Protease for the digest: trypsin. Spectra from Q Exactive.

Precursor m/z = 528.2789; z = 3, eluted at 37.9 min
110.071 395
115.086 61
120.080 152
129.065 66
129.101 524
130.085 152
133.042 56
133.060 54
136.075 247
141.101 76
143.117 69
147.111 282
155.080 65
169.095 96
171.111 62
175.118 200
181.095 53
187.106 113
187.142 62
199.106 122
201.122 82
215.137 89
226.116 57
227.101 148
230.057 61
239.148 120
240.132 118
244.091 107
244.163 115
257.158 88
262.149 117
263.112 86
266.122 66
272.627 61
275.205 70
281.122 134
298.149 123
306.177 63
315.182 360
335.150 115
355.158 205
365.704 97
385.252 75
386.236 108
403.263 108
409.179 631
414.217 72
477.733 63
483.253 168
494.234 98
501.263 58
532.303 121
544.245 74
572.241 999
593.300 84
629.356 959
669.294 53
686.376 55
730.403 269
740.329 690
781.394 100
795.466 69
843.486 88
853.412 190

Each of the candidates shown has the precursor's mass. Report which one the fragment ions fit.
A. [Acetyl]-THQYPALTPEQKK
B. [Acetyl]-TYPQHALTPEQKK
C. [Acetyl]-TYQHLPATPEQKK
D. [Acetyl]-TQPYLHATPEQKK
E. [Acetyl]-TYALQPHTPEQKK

[Acetyl]-THQYPALTPEQKK (A). b and y ions that find a matching peak: 17 for A, 14 for B, 11 for C, 10 for D and 10 for E.

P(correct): 99%
Assigned peaks: 147.111 = y1, 275.205 = y2, 403.263 = y3, 532.303 = y4, 629.356 = y5, 315.182 = y5²⁺, 730.403 = y6, 365.704 = y6²⁺, 843.486 = y7, 281.122 = b2, 409.179 = b3, 572.241 = b4, 669.294 = b5, 335.150 = b5²⁺, 740.329 = b6, 853.412 = b7, 477.733 = b8²⁺, 129.101 = y1-H2O, 130.085 = y1-NH3, 385.252 = y3-H2O, 386.236 = y3-NH3, 306.177 = y5-H2O²⁺, 263.112 = b2-H2O, 544.245 = a4, 141.101 = internal PA-CO, 169.095 = internal PA, 171.111 = internal TP-CO, 181.095 = internal TP-H2O, 187.142 = internal LT-CO, 199.106 = internal TP, 215.137 = internal LT, 227.101 = internal PE, 257.158 = internal QK, 266.122 = internal HQ, 355.158 = internal PEQ, 483.253 = internal PEQK, 110.071 = imm H, 136.075 = imm Y